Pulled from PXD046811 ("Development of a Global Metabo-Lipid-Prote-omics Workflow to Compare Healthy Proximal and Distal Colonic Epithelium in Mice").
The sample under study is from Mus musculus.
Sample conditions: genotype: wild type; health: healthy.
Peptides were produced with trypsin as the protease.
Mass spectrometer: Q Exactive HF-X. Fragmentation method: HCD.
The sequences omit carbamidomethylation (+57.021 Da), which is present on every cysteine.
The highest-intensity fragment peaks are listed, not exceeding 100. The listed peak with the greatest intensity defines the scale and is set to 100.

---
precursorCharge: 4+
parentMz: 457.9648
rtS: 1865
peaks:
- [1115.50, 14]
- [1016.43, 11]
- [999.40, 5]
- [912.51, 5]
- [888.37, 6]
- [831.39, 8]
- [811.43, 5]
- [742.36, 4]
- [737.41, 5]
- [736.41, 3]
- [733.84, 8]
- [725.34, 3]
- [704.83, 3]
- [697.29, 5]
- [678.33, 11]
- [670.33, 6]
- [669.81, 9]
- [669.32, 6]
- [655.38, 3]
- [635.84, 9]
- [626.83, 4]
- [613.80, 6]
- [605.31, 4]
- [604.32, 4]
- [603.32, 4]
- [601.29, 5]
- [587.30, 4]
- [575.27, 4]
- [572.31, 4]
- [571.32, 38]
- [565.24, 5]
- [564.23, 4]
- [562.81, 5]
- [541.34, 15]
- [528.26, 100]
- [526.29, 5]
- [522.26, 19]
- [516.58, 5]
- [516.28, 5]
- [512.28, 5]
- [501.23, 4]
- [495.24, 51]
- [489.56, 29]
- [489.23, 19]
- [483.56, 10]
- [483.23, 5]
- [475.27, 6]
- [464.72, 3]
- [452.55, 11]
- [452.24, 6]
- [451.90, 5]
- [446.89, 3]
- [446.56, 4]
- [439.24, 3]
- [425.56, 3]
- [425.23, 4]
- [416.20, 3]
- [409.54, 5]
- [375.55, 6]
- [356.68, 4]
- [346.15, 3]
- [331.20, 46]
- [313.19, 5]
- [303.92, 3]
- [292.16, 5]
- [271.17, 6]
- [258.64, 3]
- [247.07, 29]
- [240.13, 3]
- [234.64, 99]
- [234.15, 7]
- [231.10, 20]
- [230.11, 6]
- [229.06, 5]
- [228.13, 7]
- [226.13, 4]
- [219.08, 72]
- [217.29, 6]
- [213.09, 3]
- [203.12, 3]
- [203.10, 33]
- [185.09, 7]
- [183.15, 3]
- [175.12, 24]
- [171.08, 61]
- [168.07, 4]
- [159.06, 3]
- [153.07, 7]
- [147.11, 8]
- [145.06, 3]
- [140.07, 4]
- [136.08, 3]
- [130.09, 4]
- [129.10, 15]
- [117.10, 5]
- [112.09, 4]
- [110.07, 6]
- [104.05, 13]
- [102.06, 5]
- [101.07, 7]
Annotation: 175.12 y1 +R; 234.64 y3++ +HR; 292.16 y4++ +D; 356.68 y5++ +E; 613.80 y9++; 409.54 y9+++; 678.33 y10++ +E; 452.55 y10+++; 495.24 y11+++ +Q; 528.26 y12+++ +V; 247.07 b2 +DM; 346.15 b3 +V; 226.13 y3-NH3++; 669.32 y10-H2O++; 669.81 y10-NH3++; 733.84 y11-NH3++; 229.06 b2-H2O; 219.08 a2; 203.10 int(ET-CO); 213.09 int(ET-H2O); 228.13 int(VQ); 230.11 int(TQ); 231.10 int(ET); 101.07 immonium Q; 102.06 immonium E; 104.05 immonium M; 110.07 immonium H; 112.09 immonium R-NH3
Best match: DMVQETQREEDHRR
Confidence in the match: 99%
Modified residues: none
Precursor error: +1.0 ppm
Matched intensity: 50%
Source protein: Mitotic interactor and substrate of PLK1 (Misp, Q9D279)
Residues: 324-337
Protein's organism: Mus musculus
Measured neutral mass: 1827.830 Da
Stretches of unproven order: D1-M2, T6-E9, H12-R13